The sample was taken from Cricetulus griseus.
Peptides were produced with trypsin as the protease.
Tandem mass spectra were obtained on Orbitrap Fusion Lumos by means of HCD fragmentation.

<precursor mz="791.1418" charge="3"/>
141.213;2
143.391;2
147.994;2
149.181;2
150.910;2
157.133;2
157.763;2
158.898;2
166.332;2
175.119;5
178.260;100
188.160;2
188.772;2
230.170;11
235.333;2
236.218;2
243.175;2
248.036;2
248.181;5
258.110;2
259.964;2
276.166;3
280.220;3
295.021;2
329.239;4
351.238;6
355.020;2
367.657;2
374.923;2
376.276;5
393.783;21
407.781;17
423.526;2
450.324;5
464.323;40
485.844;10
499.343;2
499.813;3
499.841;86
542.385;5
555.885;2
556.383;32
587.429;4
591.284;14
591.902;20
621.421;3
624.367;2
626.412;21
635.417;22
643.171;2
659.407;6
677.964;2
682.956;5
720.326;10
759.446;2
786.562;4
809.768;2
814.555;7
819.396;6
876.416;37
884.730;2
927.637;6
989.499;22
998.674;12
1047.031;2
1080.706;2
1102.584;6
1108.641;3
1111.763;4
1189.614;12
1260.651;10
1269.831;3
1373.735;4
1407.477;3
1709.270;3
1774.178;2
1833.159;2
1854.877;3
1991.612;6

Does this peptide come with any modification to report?
Yes, list a TMT 6/10/11-plex tag on the N-terminus and a TMT 6/10/11-plex tag on K1.

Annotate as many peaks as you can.
175.119	y1
230.170	intact tag
276.166	y2
351.238	b3(2+)
407.781	b4(2+)
464.323	b5(2+)
499.841	b6(2+)
556.383	b7(2+)
587.429	b1
591.284	y6
591.902	b8(2+)
626.412	b9-H2O(2+)
635.417	b9(2+)
682.956	b10-H2O(2+)
720.326	y7
786.562	a4
814.555	b4
819.396	y8
876.416	y9
927.637	b5
989.499	y10
998.674	b6
1102.584	y11
1111.763	b7
1189.614	y12
1260.651	y13
1269.831	b9
1373.735	y14

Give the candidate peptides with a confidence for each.
1. [+229.1629]-K[+229.1629]GGILAIASLIGVEGGNSTR (99%)

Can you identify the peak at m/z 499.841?
Peak m/z 499.841 -> b6(2+): the first 6 residues (KGGILA), charge 2+.

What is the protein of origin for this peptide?
Serine/threonine-protein kinase mTOR (Mtor, A0A9J7F8T9), residues 84 to 103; number of other genes with the same peptide: 2.